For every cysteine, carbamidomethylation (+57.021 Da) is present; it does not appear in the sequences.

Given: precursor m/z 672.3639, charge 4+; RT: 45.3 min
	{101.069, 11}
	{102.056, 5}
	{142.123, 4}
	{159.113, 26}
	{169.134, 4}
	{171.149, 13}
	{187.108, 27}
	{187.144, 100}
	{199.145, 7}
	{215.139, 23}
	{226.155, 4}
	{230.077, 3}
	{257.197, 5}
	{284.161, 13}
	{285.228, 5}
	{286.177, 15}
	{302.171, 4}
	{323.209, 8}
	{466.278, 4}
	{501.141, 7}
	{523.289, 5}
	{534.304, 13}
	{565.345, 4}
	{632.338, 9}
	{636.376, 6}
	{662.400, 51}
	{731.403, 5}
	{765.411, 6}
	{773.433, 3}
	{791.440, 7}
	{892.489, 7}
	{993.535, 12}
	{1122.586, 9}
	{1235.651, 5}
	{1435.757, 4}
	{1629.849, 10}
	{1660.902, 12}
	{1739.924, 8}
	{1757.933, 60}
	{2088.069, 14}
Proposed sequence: TLSVVVDNTPPKAEIETTEPVYRK
Estimated confidence: 0.99
Lower-ranked matches: none
PTMs: none
Mass error: +1.5 ppm
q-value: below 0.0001
From protein: Ig-like domain-containing protein (TPHV1_120073, A0A0B7GQT3)
Position in protein: 107-130
Observed mass: 2685.426 Da
Fragment matches: Imm-E 102.056 | internal-SV-28 159.113 | internal-VV-28 171.149 | internal-SV 187.108 | a2 187.144 | internal-VV 199.145 | b2 215.139 | internal-PK 226.155 | internal-DN 230.077 | b3-18 284.161 | internal-SVV 286.177 | b3 302.171 | internal-PPK 323.209 | y3 466.278 | internal-PPKAE 523.289 | y4 565.345 | internal-PPKAEI 636.376 | y5 662.400 | y6-18 773.433 | y6 791.440 | y7 892.489 | y8 993.535 | y9 1122.586 | y10 1235.651 | y12 1435.757 | y14 1660.902 | y15-18 1739.924 | y15 1757.933 | y18 2088.069

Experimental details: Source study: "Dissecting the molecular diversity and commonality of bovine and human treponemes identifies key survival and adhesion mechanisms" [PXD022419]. Conditions of this sample: material: cell pellet. The protease here was trypsin. Measured on Q Exactive.